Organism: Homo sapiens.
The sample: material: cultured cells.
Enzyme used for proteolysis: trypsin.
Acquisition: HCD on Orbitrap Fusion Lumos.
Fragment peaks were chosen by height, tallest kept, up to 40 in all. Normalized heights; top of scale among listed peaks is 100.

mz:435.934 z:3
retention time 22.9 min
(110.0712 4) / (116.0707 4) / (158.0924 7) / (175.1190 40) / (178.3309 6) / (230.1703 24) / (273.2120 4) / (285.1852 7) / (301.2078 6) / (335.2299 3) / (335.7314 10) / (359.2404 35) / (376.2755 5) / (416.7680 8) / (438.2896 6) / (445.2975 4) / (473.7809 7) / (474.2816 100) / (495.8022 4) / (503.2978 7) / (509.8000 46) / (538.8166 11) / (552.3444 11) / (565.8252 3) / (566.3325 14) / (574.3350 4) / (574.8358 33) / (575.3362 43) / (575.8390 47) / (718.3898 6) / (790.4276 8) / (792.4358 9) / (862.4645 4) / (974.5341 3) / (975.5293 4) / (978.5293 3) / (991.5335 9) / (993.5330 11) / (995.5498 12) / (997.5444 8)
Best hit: [+229.1629]-ASSK[+229.1629]DAIR (confident)
Formula: C50[13C]8H102N14[15N]2O17
Theoretical neutral mass: 1304.7818 Da
Intensity explained: 48%
Bond coverage: 5 of 7
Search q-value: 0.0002
Protein's organism: Homo sapiens
Observed mass: 1304.780 Da
Residues whose order the peaks leave open: S2-K4
Explained peaks: y1-NH3 = 158.0924 | y1 = 175.1190 | cleaved tag = 230.1703 | a1 = 273.2120 | b1 = 301.2078 | y3 = 359.2404 | b4++ = 416.7680 | SK[+229.1629] internal = 445.2975 | b5++ = 474.2816 | y7++ = 503.2978 | b6++ = 509.8000